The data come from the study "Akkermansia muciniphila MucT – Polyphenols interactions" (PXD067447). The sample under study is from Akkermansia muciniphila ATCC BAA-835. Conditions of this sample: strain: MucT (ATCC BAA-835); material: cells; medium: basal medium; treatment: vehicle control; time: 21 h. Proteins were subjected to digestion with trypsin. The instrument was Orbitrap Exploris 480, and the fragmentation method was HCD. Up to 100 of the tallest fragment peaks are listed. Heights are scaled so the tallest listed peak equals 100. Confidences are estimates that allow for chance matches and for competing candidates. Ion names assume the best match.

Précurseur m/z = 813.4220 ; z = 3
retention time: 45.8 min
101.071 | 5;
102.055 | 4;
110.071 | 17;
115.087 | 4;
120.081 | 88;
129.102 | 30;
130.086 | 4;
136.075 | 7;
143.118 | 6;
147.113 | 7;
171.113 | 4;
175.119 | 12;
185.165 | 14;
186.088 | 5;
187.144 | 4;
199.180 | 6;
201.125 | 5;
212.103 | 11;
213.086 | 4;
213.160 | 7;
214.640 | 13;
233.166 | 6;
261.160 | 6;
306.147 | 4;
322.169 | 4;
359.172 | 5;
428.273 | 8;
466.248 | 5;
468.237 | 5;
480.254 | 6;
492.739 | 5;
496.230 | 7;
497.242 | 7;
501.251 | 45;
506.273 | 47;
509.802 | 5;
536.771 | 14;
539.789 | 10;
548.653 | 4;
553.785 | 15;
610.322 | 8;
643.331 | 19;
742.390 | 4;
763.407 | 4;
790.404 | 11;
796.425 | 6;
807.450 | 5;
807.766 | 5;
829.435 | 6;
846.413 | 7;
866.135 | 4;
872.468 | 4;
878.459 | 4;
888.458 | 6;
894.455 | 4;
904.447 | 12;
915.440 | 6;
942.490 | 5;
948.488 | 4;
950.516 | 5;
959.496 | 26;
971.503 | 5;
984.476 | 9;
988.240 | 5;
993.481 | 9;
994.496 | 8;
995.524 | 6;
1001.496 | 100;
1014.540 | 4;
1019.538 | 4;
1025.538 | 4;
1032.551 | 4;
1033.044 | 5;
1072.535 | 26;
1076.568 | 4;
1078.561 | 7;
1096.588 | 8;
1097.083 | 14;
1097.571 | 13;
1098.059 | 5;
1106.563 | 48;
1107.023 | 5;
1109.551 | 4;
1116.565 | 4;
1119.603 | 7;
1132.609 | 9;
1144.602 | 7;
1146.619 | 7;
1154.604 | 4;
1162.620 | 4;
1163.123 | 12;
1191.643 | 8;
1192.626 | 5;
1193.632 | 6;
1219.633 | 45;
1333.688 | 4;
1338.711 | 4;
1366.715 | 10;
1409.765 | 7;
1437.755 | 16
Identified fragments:
102.06,imm(E)
110.07,imm(H)
120.08,imm(F)
175.12,y1
199.18,a2
212.10,PN internal
233.17,FL-CO internal
261.16,FL internal
322.17,y5^2
359.17,PNF internal
480.25,b8^2
492.74,y8-NH3^2
496.23,PNFH internal
501.25,y8^2
506.27,y4
536.77,y9^2
553.79,b9^2
610.32,b10^2
643.33,y5
790.40,y6
888.46,b7
904.45,y7
959.50,b8
984.48,y8-NH3
1001.50,y8
1072.54,y9
1106.56,b9
1219.63,p^2
1366.72,b11
1409.77,a12
1437.76,b12
First choice: LLDERNFAFLFAPNFHPSFR
Match probability: 99%
Mods: none; Elemental formula: C117H164N30O28; Calculated monoisotopic mass: 2437.2331 Da; Mass error: +4.5 ppm; Share of listed intensity explained: 60%; Bond coverage: 11 of 19; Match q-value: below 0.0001; Observed mass: 2437.244 Da